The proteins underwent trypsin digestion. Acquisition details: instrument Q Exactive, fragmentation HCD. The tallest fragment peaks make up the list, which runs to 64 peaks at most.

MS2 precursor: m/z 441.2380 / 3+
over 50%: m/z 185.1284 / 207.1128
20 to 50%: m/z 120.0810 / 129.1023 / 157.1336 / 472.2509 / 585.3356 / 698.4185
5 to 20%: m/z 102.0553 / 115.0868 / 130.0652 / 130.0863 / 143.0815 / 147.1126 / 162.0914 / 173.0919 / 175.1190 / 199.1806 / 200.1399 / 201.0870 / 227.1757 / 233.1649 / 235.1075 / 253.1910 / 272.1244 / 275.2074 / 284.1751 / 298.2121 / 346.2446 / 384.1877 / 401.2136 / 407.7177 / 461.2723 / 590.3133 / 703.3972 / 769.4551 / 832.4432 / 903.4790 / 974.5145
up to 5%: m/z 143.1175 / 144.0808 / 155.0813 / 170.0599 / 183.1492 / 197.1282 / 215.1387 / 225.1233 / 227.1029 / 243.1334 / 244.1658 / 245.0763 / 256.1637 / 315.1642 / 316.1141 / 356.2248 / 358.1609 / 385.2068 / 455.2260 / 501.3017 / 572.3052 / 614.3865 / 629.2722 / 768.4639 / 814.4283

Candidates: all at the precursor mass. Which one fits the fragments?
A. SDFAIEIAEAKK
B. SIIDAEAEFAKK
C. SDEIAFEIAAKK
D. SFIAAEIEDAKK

D

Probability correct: 99%
Peak labels: 102.06 -> imm(E), 115.09 -> internal-AA-CO, 120.08 -> imm(F), 129.10 -> y1-H2O+, 130.09 -> y1-NH3+, 143.08 -> internal-AA, 147.11 -> y1+, 157.13 -> internal-IA-CO, 173.09 -> internal-AE-CO, 185.13 -> internal-IA, 200.14 -> internal-AK, 201.09 -> internal-AE, 207.11 -> a2+, 215.14 -> internal-EI-CO, 225.12 -> internal-EI-H2O, 235.11 -> b2+, 243.13 -> internal-EI, 245.08 -> internal-ED, 256.16 -> internal-IAA, 272.12 -> internal-AAE, 275.21 -> y2+, 315.16 -> internal-DAK, 316.11 -> internal-EDA, 346.24 -> y3+, 358.16 -> internal-IED, 385.21 -> internal-IAAE, 401.21 -> b4-H2O+, 407.72 -> y7-H2O++, 461.27 -> y4+, 472.25 -> b5-H2O+, 572.31 -> y5-H2O+, 590.31 -> y5+, 703.40 -> y6+, 814.43 -> y7-H2O+, 832.44 -> y7+, 903.48 -> y8+, 974.51 -> y9+